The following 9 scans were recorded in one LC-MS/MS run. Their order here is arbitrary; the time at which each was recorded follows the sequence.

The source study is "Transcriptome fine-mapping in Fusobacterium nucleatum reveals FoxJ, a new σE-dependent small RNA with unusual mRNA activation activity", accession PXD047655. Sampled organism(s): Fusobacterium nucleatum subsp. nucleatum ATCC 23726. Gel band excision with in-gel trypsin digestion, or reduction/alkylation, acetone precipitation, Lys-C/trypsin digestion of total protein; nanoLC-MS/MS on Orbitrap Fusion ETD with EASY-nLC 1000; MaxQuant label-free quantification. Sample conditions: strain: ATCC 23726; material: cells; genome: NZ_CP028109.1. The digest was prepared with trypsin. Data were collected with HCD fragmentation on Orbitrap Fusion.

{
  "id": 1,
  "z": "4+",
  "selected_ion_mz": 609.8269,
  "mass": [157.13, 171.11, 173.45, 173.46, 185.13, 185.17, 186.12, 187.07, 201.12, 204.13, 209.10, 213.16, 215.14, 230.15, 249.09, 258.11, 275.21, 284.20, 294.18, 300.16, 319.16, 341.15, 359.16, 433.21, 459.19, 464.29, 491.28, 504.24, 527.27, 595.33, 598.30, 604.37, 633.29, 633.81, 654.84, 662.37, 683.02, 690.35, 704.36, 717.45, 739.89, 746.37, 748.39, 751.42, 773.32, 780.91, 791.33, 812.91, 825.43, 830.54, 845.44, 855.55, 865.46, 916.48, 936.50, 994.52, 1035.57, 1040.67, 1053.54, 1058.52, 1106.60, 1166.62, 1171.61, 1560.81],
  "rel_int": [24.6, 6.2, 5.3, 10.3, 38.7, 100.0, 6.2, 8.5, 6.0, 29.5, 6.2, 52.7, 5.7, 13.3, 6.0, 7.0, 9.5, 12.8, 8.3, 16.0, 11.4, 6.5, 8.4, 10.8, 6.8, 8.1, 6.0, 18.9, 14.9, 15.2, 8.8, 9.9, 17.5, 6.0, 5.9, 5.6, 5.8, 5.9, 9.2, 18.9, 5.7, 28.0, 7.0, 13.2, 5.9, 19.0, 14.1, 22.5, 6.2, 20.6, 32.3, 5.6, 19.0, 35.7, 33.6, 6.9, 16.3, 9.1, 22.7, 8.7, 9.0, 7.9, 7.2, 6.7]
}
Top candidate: IVIADATKPM(+15.99)DVLHAVLEANDGK
Posterior probability: 99%
Peak annotations:
y2 204.13
y3 319.16
y4 433.21
y5 504.24
y6 633.29
y7 746.37
y8 845.44
y9 916.48
y10 1053.54
y10 2+ 527.27
y11 1166.62
y15 2+ 812.91
y20 3+ 704.36
b2 213.16
b11 1171.61
y2-H2O 186.12
y15-CH4SO 1560.81
y15-CH4SO 2+ 780.91
a2 185.17
internal IA-CO 157.13
internal AV 171.11
internal IA 185.13
internal AD 187.07
internal HA 209.10
internal TK 230.15
internal ADA 258.11
internal VIA 284.20
internal IAD 300.16
internal ADAT 359.16
internal PM(+15.99)DV 459.19
Elution time: 105.2 minutes

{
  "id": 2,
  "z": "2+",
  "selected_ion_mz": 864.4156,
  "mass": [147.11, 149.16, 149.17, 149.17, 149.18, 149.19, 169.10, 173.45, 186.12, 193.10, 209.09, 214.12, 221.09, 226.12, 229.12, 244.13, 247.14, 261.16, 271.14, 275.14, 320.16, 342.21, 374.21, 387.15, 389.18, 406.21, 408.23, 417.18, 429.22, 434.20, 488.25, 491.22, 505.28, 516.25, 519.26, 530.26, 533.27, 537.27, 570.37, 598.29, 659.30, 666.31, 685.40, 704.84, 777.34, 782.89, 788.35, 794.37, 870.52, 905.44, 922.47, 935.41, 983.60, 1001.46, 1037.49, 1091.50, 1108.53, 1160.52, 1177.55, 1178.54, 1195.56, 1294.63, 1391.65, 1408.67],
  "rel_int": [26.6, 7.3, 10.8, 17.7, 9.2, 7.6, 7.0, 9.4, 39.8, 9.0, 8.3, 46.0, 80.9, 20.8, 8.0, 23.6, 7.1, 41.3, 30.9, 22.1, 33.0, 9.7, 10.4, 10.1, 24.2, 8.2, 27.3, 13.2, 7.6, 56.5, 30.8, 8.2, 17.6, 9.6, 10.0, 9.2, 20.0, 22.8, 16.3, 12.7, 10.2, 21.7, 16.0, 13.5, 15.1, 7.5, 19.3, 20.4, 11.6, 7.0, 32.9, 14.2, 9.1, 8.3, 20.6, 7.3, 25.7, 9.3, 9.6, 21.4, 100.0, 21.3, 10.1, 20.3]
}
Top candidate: YGVNVSADKQEEFNK
Posterior probability: 99%
Peak annotations:
y1 147.11
y2 261.16
y3 408.23
y4 537.27
y5 666.31
y6 794.37
y7 922.47
y8 1037.49
y9 1108.53
y10 1195.56
y10 2+ 598.29
y11 1294.63
y12 1408.67
y12 2+ 704.84
y14 2+ 782.89
b2 221.09
b3 320.16
b4 434.20
b5 533.27
y2-NH3 244.13
y4-H2O 519.26
y6-NH3 777.34
y7-NH3 905.44
y9-NH3 1091.50
y10-H2O 1177.55
y10-NH3 1178.54
y12-NH3 1391.65
b4-NH3 417.18
b5-NH3 516.25
a2 193.10
a4 406.21
a5 505.28
internal VN-CO 186.12
internal VN 214.12
internal GVN 271.14
internal QEE 387.15
Elution time: 54.1 minutes

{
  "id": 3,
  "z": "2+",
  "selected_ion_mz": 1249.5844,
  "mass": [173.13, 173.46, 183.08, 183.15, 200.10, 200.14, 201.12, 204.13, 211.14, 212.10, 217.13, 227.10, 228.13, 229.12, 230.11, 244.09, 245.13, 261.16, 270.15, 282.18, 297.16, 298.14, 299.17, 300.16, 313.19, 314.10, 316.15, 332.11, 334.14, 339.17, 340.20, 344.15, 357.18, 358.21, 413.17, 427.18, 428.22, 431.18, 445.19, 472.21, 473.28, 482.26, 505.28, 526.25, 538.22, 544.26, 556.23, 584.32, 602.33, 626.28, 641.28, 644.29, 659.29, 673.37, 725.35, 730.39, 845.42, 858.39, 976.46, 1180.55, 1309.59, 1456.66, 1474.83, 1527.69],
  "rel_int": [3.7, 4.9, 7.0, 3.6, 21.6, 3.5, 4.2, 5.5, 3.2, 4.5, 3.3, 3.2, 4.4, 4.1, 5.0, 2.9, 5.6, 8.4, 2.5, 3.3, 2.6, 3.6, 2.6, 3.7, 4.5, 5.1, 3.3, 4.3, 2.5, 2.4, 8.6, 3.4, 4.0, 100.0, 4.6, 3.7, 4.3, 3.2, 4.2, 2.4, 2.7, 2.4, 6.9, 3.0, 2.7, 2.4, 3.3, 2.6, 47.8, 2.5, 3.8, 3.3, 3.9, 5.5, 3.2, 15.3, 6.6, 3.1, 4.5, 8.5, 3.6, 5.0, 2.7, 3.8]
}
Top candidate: AQLDDTVDLAFEGFMDGAPFPGGK
Posterior probability: 99%
Peak annotations:
y2 204.13
y3 261.16
y4 358.21
y5 505.28
y6 602.33
y7 673.37
y8 730.39
y9 845.42
y10 976.46
y12 1180.55
y13 1309.59
y14 1456.66
y15 1527.69
b2 200.10
b3 313.19
b4 428.22
b6 644.29
b8 858.39
y4-H2O 340.20
b2-NH3 183.08
b6-H2O 626.28
b7-H2O 725.35
internal TV-CO 173.13
internal TV 201.12
internal PGG 212.10
internal PF-CO 217.13
internal LD 229.12
internal DGA 244.09
internal PF 245.13
internal DTV-H2O 298.14
internal DLA 300.16
internal DDT-H2O 314.10
internal DTV 316.15
internal DDT 332.11
internal FEG 334.14
internal LDD 344.15
internal QLD 357.18
internal DDTV 431.18
internal LDDT 445.19
internal QLDD 472.21
Elution time: 131.3 minutes

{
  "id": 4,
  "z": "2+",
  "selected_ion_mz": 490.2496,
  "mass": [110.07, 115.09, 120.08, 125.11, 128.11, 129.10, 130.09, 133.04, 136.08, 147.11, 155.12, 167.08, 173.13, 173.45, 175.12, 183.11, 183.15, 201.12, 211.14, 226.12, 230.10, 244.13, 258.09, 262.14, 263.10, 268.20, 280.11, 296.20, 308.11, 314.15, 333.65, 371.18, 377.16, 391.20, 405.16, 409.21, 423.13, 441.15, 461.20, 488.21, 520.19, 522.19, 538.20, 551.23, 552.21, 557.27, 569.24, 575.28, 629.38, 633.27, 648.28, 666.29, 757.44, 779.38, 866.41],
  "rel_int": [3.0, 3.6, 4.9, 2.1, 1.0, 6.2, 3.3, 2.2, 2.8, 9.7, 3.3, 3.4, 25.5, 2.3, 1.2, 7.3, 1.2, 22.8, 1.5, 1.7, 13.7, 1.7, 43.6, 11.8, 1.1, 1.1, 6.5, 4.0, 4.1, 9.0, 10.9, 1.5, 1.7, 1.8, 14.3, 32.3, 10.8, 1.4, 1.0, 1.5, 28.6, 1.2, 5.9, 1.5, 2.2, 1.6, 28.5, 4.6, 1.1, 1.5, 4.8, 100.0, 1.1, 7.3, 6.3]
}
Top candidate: LSIPC(+57.02)FDK
Posterior probability: 99%
Peak annotations:
y1 147.11
y2 262.14
y3 409.21
y4 569.24
y5 666.29
y5 2+ 333.65
y6 779.38
y7 866.41
b2 201.12
y1-H2O 129.10
y1-NH3 130.09
y2-H2O 244.13
y3-H2O 391.20
y4-H2O 551.23
y4-NH3 552.21
y5-H2O 648.28
b2-H2O 183.11
b3-H2O 296.20
a2 173.13
internal IP-CO 183.15
internal IP 211.14
internal PC(+57.02)-CO 230.10
internal PC(+57.02) 258.09
internal FD 263.10
internal C(+57.02)F-CO 280.11
internal C(+57.02)F 308.11
internal IPC(+57.02) 371.18
internal PC(+57.02)F 405.16
internal C(+57.02)FD 423.13
internal PC(+57.02)FD 520.19
Imm-F 120.08
Imm-C(cam) 133.04
Elution time: 81.6 minutes

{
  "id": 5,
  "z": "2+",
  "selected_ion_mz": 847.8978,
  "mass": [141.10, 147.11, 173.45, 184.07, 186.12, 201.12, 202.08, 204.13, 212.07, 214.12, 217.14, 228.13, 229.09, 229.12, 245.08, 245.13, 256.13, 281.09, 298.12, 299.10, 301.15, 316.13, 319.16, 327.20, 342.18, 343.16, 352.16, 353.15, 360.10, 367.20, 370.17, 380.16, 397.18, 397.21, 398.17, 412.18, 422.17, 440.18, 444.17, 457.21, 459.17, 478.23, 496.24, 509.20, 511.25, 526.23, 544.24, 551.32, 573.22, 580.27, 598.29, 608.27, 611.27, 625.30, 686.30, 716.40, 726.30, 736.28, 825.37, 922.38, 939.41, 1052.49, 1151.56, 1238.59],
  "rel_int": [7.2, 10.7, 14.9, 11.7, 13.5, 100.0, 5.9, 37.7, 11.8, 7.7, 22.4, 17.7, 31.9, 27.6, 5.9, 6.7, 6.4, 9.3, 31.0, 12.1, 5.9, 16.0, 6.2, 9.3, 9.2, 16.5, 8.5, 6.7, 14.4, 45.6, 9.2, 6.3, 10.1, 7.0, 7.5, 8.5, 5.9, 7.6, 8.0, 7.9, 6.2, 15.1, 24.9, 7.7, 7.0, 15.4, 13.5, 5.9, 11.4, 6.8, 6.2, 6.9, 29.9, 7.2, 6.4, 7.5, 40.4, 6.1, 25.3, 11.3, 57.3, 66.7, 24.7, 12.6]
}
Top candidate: DINNSVINVDDEYGK
Posterior probability: 99%
Peak annotations:
y1 147.11
y2 204.13
y3 367.20
y4 496.24
y5 611.27
y6 726.30
y7 825.37
y8 939.41
y9 1052.49
y10 1151.56
y11 1238.59
b2 229.12
b3 343.16
b4 457.21
b5 544.24
y2-H2O 186.12
y4-H2O 478.23
y8-NH3 922.38
b4-NH3 440.18
b5-H2O 526.23
b6-H2O 625.30
a2 201.12
internal NS-H2O 184.07
internal NS 202.08
internal NV 214.12
internal IN 228.13
internal NN 229.09
internal DE 245.08
internal NNS-H2O 298.12
internal NSV 301.15
internal NNS 316.13
internal VIN 327.20
internal INN 342.18
internal DDE 360.10
internal NVDD 444.17
internal VDDE 459.17
Elution time: 73.2 minutes

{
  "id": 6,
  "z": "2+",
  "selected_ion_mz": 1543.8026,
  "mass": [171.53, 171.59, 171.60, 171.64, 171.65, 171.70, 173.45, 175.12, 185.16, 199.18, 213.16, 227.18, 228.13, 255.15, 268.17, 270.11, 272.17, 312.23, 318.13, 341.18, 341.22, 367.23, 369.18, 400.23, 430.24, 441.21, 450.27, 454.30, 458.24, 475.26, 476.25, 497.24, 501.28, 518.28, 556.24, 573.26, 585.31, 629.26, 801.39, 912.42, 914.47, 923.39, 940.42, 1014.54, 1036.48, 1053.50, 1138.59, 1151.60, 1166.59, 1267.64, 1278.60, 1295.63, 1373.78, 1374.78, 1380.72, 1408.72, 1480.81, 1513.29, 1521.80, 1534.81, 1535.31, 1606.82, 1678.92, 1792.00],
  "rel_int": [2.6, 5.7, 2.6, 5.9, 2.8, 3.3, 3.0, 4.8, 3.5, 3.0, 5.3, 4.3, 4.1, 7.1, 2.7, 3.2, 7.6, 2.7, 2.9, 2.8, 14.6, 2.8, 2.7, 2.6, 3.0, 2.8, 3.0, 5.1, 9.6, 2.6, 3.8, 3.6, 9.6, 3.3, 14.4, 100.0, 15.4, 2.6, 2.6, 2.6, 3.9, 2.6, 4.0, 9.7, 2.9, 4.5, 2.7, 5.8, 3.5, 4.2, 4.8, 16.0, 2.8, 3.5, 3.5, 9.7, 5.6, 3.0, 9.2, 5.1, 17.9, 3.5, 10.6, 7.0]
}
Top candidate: RATEDGYFLLELPTPGLVTVLSEANQPR
Posterior probability: 90%
Peak annotations:
y1 175.12
y2 272.17
y3 400.23
y5 585.31
y7 801.39
y8 914.47
y14 1480.81
y16 1678.92
y17 1792.00
b4 458.24
b5 573.26
b8 940.42
b9 1053.50
b10 1166.59
b11 1295.63
b12 1408.72
b14 1606.82
y2-NH3 255.15
y4-NH3 497.24
b4-NH3 441.21
b5-NH3 556.24
b8-NH3 923.39
b9-NH3 1036.48
b11-NH3 1278.60
a4 430.24
a8 912.42
a10 1138.59
a11 1267.64
a12 1380.72
prec-H2O 2+ 1534.81
prec-NH3 2+ 1535.31
internal LV-CO 185.16
internal LL-CO 199.18
internal LV 213.16
internal LL 227.18
internal PGL 268.17
internal PGLV 367.23
Elution time: 131.4 minutes

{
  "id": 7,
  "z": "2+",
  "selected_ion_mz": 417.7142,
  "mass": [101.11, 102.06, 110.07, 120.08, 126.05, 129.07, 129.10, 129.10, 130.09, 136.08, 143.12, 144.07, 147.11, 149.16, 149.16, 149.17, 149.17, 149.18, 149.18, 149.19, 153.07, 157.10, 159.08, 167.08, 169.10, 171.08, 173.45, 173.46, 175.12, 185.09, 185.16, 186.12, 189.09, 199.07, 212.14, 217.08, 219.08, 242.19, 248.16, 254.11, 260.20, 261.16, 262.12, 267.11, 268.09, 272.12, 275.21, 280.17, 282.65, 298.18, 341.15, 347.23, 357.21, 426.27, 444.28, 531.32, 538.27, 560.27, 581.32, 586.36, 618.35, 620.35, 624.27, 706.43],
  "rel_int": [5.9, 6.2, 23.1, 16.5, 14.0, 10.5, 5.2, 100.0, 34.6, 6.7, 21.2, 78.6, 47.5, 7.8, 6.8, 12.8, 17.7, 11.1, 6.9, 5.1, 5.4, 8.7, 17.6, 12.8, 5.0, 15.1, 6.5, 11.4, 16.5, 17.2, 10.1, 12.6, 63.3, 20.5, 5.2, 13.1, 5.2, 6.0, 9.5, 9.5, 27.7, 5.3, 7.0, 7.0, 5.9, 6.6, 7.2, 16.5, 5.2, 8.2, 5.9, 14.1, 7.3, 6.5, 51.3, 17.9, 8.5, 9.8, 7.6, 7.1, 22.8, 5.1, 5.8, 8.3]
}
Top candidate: DTSSPSLK
Posterior probability: 99%
Peak annotations:
y1 147.11
y2 260.20
y3 347.23
y4 444.28
y5 531.32
y6 618.35
b2 217.08
y1-H2O 129.10
y1-NH3 130.09
y2-H2O 242.19
y4-H2O 426.27
b2-H2O 199.07
a2 189.09
internal SSP-H2O 254.11
internal SSP 272.12
internal PSL-H2O 280.17
internal PSL 298.18
Imm-K 101.11
Elution time: 30.8 minutes

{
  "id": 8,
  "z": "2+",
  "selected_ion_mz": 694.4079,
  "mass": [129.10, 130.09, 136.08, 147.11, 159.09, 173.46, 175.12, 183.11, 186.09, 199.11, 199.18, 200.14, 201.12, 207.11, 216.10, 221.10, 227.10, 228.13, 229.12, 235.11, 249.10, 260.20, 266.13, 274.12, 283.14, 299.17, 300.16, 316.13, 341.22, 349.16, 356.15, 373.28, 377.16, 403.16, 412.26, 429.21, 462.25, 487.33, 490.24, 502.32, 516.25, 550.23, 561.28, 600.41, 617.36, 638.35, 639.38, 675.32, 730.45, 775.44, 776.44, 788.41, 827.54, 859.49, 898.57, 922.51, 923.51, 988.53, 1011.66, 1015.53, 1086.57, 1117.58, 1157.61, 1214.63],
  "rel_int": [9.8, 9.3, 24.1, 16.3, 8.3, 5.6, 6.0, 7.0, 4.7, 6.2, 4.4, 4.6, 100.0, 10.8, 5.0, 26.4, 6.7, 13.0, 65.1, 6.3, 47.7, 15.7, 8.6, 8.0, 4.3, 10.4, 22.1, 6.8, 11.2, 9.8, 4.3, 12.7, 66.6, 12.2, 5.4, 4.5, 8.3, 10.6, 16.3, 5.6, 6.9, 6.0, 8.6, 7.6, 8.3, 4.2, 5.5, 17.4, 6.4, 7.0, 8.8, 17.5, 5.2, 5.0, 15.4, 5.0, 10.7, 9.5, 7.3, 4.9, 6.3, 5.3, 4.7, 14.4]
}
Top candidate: (-17.03)-QHQIANIINLLK
Posterior probability: 99%
Peak annotations:
y1 147.11
y2 260.20
y3 373.28
y4 487.33
y5 600.41
y7 827.54
y8 898.57
y9 1011.66
b2 249.10
b3 377.16
b4 490.24
b5 561.28
b6 675.32
b7 788.41
b9 1015.53
y1-H2O 129.10
y1-NH3 130.09
a2 221.10
a3 349.16
a4 462.25
internal IAN 299.17
internal NII 341.22
internal IANI 412.26
Likely interfering peptide: EVVTNILVPEEELTEIVR, charge 3, m/z 694.72; its peaks: y1 175.12, b2 229.12, y5 617.36, y6 730.45, y7 859.49, y8 988.53, y9 1117.58, y10 1214.63
Elution time: 121.4 minutes

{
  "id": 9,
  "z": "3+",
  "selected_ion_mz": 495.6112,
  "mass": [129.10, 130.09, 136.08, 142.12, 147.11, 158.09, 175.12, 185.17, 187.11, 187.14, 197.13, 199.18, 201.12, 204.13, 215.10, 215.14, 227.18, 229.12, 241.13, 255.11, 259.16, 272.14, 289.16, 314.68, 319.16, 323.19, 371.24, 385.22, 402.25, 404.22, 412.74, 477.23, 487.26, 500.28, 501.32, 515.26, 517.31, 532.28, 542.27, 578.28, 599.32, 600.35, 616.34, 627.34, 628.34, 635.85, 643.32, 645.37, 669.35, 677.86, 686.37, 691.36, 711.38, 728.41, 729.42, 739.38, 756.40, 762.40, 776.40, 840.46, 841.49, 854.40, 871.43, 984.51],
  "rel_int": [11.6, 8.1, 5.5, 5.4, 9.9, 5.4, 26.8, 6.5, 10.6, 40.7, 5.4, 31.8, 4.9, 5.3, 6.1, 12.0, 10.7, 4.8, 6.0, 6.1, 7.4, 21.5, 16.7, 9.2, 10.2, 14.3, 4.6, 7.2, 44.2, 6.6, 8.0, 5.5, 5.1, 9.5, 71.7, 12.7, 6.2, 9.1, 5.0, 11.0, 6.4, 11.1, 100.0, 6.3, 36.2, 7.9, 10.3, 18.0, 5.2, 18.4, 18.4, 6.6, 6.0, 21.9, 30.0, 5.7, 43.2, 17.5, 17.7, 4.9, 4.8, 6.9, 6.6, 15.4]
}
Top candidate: LTREQQLDVINR
Posterior probability: 99%
Peak annotations:
y1 175.12
y2 289.16
y3 402.25
y4 501.32
y5 616.34
y6 729.42
y10 2+ 635.85
y11 2+ 686.37
b2 215.14
b3 371.24
b4 500.28
b5 628.34
b5 2+ 314.68
b6 756.40
b8 984.51
y1-NH3 158.09
y2-NH3 272.14
y3-NH3 385.22
y5-NH3 599.32
y7-NH3 840.46
y10-NH3 2+ 627.34
y11-NH3 2+ 677.86
b2-H2O 197.13
b6-NH3 739.38
a2 187.14
a5 600.35
a6 728.41
internal DV-CO 187.11
internal LD-CO 201.12
internal DV 215.10
internal LD 229.12
internal TREQ 515.26
internal REQQ 542.27
Elution time: 56.2 minutes